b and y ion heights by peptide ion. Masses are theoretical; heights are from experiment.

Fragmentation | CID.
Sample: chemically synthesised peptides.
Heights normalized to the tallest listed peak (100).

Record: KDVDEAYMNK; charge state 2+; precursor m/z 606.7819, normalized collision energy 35
244.1292 25 b2
261.1557 81 y2
392.1962 2 y3
411.1874 3 b7^2
435.6867 2 y7^2
458.2245 7 b4
476.7077 8 b8^2
485.2209 5 y8^2
533.7291 3 b9^2
542.7344 8 y9^2
555.2595 2 y4
821.3676 6 b7
870.3662 1 y7
952.4081 100 b8
969.4346 8 y8
1066.4509 10 b9
1084.4615 3 y9

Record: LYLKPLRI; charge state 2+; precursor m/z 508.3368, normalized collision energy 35
249.6736 3 y4^2
277.1547 39 b2
288.2030 1 y2
313.7210 4 y5^2
370.2631 15 y6^2
390.2387 9 b3
401.2871 2 y3
442.7895 11 b7^2
451.7947 82 y7^2
498.3398 100 y4
518.3337 1 b4
626.4348 34 y5
739.5189 40 y6
884.5717 2 b7
902.5822 2 y7

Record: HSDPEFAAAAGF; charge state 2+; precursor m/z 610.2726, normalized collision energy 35
223.1077 9 y2
294.1448 12 y3
340.1252 2 b3
365.1819 18 y4
392.6667 6 b7^2
428.1852 6 b8^2
436.2191 9 y5
437.1779 5 b4
463.7038 49 b9^2
499.2223 100 b10^2
507.2562 11 y6
527.7331 76 b11^2
566.2205 16 b5
654.3246 2 y7
713.2889 7 b6
784.3260 14 b7
855.3632 17 b8
926.4003 20 b9
997.4374 17 b10
1054.4589 8 b11

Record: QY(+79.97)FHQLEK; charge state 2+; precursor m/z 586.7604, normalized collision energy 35
276.1554 30 y2
327.6821 11 y5^2
328.6151 3 b4^2
372.0955 46 b2
389.2395 59 y3
401.2163 4 y6^2
513.7077 13 b7^2
517.2980 62 y4
519.1639 13 b3
522.7311 26 y7^2
654.3569 49 y5
656.2228 19 b4
784.2814 13 b5
801.4254 100 y6
897.3655 16 b6
1026.4081 27 b7
1044.4551 7 y7

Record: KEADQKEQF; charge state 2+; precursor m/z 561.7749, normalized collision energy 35
166.0863 9 y1
258.1448 25 b2
276.1448 16 y4^2
286.6374 6 b5^2
294.1448 6 y2
329.1819 9 b3
340.1741 3 y5^2
350.6848 6 b6^2
397.6876 9 y6^2
415.2061 9 b7^2
423.1874 9 y3
444.2089 50 b4
479.2354 100 b8^2
497.7274 6 y8^2
551.2824 19 y4
572.2675 12 b5
679.3409 56 y5
700.3624 22 b6
794.3679 12 y6
829.4050 12 b7
865.4050 59 y7
994.4476 34 y8

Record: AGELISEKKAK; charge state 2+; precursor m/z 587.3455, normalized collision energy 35
258.1085 53 b3
371.1925 29 b4
458.7949 13 y8^2
514.2928 4 b10^2
523.3162 1 y9^2
803.4985 60 y7
916.5826 100 y8
1027.5782 22 b10
1045.6252 7 y9

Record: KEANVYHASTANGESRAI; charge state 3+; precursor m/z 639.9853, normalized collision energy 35
222.1161 1 b4^2
258.1448 2 b2
329.1819 1 b3
359.2401 3 y3
373.6932 1 y7^2
409.2118 1 y8^2
421.7114 37 b7^2
443.2249 9 b4
446.2722 33 y4
457.2299 30 b8^2
459.7356 2 y9^2
500.7460 31 b9^2
503.2516 1 y10^2
538.7702 3 y11^2
542.2933 30 b5
551.2698 19 b10^2
575.3148 10 y5
586.7884 19 b11^2
607.2996 10 y12^2
632.3362 23 y6
643.8098 11 b12^2
672.3206 9 b13^2
688.8313 16 y13^2
705.3566 24 b6
736.8419 25 b14^2
738.3655 8 y14^2
746.3792 63 y7
780.3578 4 b15^2
795.3870 9 y15^2
817.4163 32 y8
830.9055 49 y16^2
842.4155 15 b7
858.4084 4 b16^2
893.9270 7 b17^2
895.4268 100 y17^2
913.4526 4 b8
918.4639 24 y9
1000.4847 2 b9
1005.4960 39 y10
1076.5331 20 y11
1172.5695 2 b11
1213.5920 3 y12
1376.6553 1 y13

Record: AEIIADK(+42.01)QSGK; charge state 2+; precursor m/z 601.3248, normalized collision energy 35
201.0870 14 b2
204.1343 5 y2
291.1663 13 y3
314.1711 39 b3
419.2249 13 y4
427.2551 29 b4
444.7429 3 y8^2
498.2922 25 b5
501.2849 58 y9^2
565.8062 2 y10^2
589.3304 13 y5
613.3192 7 b6
704.3574 51 y6
775.3945 100 y7
783.4247 13 b7
888.4785 61 y8
911.4833 16 b8
998.5153 16 b9
1001.5626 15 y9
1055.5367 6 b10

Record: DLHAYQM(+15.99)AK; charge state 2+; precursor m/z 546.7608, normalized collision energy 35
365.1853 2 y3
366.1772 23 b3
432.7053 100 y7^2
437.2143 12 b4
438.1895 3 b7^2
489.2473 30 y8^2
493.2439 5 y4
600.2776 4 b5
656.3073 27 y5
727.3444 46 y6
728.3362 13 b6
864.4033 5 y7
875.3716 2 b7
946.4088 3 b8

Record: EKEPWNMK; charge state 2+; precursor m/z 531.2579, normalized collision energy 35
258.1448 5 b2
278.1533 5 y2
387.1874 24 b3
392.1962 5 y3
402.6891 2 y6^2
458.2051 2 b7^2
466.7366 18 y7^2
578.2755 5 y4
675.3283 100 y5
804.3709 48 y6
915.4029 3 b7
932.4658 1 y7

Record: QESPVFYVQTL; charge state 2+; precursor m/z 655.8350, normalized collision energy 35
233.1496 10 y2
345.1405 5 b3
361.2082 12 y3
442.1932 17 b4
460.2766 71 y4
541.2617 35 b5
623.3399 63 y5
688.3301 58 b6
770.4083 37 y6
851.3934 100 b7
869.4767 2 y7
950.4618 50 b8
966.5295 4 y8
1078.5204 17 b9
1179.5681 3 b10

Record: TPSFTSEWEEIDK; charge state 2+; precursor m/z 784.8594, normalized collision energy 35
262.1397 8 y2
286.1397 3 b3
375.2238 8 y3
433.2082 8 b4
504.2664 17 y4
534.2559 9 b5
568.7590 4 y9^2
621.2878 2 b6
633.3090 19 y5
642.2932 2 y10^2
685.8091 4 y11^2
734.3356 65 y12^2
750.3304 8 b7
819.3883 44 y6
936.4098 5 b8
948.4309 29 y7
1035.4629 82 y8
1065.4524 10 b9
1136.5106 100 y9
1194.4950 11 b10
1283.5790 33 y10
1307.5790 10 b11
1370.6111 44 y11
1422.6060 9 b12